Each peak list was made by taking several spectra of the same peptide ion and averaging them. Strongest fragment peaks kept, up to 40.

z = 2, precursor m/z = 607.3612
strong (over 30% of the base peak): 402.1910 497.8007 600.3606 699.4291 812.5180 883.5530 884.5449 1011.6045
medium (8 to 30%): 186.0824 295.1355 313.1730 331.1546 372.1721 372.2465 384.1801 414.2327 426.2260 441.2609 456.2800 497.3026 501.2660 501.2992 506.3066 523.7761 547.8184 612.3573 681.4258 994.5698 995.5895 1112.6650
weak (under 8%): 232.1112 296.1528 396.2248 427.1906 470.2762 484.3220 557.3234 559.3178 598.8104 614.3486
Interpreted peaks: b3+ 331.1546; y3+ 372.2465; b4-H2O+ 384.1801; b4+ 402.1910; internal TQAI 414.2327; internal IVVE 441.2609; internal VVEK 456.2800; y9-H2O++ 497.3026; y9-NH3++ 497.8007; y4+ 501.2992; y9++ 506.3066; y10-H2O++ 547.8184; y5+ 600.3606; b6+ 614.3486; y6-H2O+ 681.4258; y6+ 699.4291; y7+ 812.5180; y8+ 883.5530; y8+ isotope 884.5449; y9-NH3+ 994.5698; y9-NH3+ isotope 995.5895; y9+ 1011.6045; y10+ 1112.6650
Proposed peptide: TTQAIVVEKPK
Chance of being right: 99%
Molecular formula: C54H96N14O17 | Monoisotopic mass: 1212.7078 Da | Share of listed intensity explained: 80% | Backbone bonds with an ion: 8 of 10 | Residues whose order the peaks leave open: K9-K11

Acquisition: Sample origin: Zea mays. For these spectra the fragmentation method was CID.